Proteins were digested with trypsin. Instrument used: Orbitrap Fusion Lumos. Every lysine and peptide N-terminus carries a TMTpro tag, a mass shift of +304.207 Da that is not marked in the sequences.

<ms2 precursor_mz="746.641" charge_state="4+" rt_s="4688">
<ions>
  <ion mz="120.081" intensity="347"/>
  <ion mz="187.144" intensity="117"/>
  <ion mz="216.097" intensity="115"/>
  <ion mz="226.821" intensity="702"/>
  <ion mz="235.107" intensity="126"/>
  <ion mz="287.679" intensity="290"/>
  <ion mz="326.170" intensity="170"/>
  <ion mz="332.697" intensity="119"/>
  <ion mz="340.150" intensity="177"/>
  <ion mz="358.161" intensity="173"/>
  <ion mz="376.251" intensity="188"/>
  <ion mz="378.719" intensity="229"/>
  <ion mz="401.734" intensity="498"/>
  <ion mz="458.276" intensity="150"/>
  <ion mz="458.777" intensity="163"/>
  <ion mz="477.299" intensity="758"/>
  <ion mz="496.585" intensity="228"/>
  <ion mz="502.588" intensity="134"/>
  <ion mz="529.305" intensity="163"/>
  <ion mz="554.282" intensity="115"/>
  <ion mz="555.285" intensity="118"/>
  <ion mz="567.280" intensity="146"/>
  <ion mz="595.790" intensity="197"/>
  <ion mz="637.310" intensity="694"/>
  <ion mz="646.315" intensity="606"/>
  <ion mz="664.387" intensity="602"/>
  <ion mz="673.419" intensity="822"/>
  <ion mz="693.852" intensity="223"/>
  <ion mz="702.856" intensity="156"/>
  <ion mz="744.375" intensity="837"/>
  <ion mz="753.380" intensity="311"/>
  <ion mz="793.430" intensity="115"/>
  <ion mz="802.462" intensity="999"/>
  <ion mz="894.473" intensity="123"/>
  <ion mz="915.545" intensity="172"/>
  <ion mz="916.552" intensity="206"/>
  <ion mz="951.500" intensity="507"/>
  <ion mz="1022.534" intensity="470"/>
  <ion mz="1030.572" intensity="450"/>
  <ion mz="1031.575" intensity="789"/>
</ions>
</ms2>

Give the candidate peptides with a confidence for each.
{"SHINFDDGTITIETIAGTEPAAHLR": "almost certain"}

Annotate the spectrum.
120.081 = imm F, 332.697 = y6 2+, 378.719 = b4 2+, 529.305 = b2, 567.280 = b7 2+, 595.790 = b8 2+, 637.310 = b9-H2O 2+, 646.315 = b9 2+, 664.387 = y6, 693.852 = b10-H2O 2+, 702.856 = b10 2+, 744.375 = b11-H2O 2+, 753.380 = b11 2+, 793.430 = y7, 894.473 = y8, 951.500 = y9, 1022.534 = y10

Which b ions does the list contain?
b2, b4, b7, b8, b9, b10 and b11.

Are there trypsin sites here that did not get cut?
None.